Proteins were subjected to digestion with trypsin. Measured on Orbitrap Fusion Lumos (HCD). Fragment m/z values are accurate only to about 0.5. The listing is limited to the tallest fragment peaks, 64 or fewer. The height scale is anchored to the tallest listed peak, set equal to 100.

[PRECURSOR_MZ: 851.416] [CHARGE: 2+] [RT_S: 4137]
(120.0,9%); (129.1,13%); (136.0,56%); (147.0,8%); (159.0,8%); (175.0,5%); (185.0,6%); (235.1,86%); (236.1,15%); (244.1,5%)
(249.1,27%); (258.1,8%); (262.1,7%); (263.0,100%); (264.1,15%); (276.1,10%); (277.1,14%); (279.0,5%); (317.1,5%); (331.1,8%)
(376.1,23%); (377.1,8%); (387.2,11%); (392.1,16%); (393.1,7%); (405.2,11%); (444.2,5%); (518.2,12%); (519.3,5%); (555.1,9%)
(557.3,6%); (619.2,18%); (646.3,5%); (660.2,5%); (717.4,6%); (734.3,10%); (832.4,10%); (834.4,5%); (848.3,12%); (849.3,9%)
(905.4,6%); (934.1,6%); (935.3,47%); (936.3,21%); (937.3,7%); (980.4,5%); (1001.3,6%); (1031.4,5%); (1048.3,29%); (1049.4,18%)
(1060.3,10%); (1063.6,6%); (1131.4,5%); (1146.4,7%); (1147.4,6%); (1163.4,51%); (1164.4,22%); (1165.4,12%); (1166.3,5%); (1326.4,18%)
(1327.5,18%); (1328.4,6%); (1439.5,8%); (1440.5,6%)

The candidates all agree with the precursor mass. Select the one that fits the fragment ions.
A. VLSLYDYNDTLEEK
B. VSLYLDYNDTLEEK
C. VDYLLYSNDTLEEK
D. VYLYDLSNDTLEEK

D, sequence VYLYDLSNDTLEEK.

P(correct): 0.99
Interpreted peaks: 136.0 (immonium Y); 147.0 (y1); 235.1 (a2); 258.1 (y2-H2O); 263.0 (b2); 276.1 (y2); 376.1 (b3); 377.1 (b3 13C); 387.2 (y3-H2O); 405.2 (y3); 518.2 (y4); 519.3 (y4 13C); 619.2 (y5); 734.3 (y6); 848.3 (y7); 935.3 (y8); 936.3 (y8 13C); 1031.4 (y9-NH3); 1048.3 (y9); 1049.4 (y9 13C); 1146.4 (y10-NH3); 1147.4 (y10-NH3 13C); 1163.4 (y10); 1164.4 (y10 13C); 1326.4 (y11); 1327.5 (y11 13C); 1439.5 (y12); 1440.5 (y12 13C)